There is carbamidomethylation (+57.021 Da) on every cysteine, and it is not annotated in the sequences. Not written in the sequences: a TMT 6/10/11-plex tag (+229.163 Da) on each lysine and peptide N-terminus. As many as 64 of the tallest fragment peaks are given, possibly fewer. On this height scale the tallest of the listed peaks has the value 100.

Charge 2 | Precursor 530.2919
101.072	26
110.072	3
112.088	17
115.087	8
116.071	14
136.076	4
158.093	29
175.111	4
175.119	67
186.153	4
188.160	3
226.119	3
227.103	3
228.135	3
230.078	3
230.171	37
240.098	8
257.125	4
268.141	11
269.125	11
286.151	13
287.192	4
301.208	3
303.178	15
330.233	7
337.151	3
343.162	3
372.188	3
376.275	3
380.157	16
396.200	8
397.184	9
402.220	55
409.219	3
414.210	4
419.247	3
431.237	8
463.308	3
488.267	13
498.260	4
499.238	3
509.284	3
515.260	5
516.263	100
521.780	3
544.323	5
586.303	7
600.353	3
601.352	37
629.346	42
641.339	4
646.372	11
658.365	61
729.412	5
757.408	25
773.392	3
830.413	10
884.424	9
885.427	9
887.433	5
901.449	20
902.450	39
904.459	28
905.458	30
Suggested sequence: GDNLQQR [99%]
Modified residues: only the fixed ones | Backbone bonds with an ion: 6 of 6 | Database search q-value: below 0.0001 | From protein: Dystrophin (Dmd, P11531) | Position in protein: 1833-1839 | Observed mass: 1058.569 Da | Order not shown by the fragments: none
Annotation:
101.072	26 "immonium Q"
110.072	3 "unknown"
112.088	17 "immonium R-NH3"
115.087	8 "unknown"
116.071	14 "unknown"
136.076	4 "unknown"
158.093	29 "y1-NH3+"
175.111	4 "unknown"
175.119	67 "y1+"
186.153	4 "unknown"
188.160	3 "unknown"
226.119	3 "unknown"
227.103	3 "unknown"
228.135	3 "internal-NL"
230.078	3 "internal-DN"
230.171	37 "tag ion"
240.098	8 "unknown"
257.125	4 "internal-QQ"
268.141	11 "unknown"
269.125	11 "unknown"
286.151	13 "y2-NH3+"
287.192	4 "b1+"
301.208	3 "unknown"
303.178	15 "y2+"
330.233	7 "unknown"
337.151	3 "unknown"
343.162	3 "internal-DNL"
372.188	3 "unknown"
376.275	3 "unknown"
380.157	16 "unknown"
396.200	8 "unknown"
397.184	9 "unknown"
402.220	55 "b2+"
409.219	3 "unknown"
414.210	4 "y3-NH3+"
419.247	3 "unknown"
431.237	8 "y3+"
463.308	3 "unknown"
488.267	13 "a3+"
498.260	4 "unknown"
499.238	3 "b3-NH3+"
509.284	3 "unknown"
515.260	5 "unknown"
516.263	100 "b3+"
521.780	3 "precursor-NH3++"
544.323	5 "y4+"
586.303	7 "unknown"
600.353	3 "unknown"
601.352	37 "a4+"
629.346	42 "b4+"
641.339	4 "y5-NH3+"
646.372	11 "unknown"
658.365	61 "y5+"
729.412	5 "a5+"
757.408	25 "b5+"
773.392	3 "y6+"
830.413	10 "unknown"
884.424	9 "unknown"
885.427	9 "unknown"
887.433	5 "unknown"
901.449	20 "unknown"
902.450	39 "unknown"
904.459	28 "unknown"
905.458	30 "unknown"

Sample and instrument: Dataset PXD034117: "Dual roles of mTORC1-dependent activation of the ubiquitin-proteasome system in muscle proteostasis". This sample is of Mus musculus origin. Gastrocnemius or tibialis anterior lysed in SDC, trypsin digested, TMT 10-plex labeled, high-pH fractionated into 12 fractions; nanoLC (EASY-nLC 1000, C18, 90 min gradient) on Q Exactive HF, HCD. The sample: material: skeletal muscle. The digest was prepared with trypsin. Mass spectrometer used: Q Exactive HF.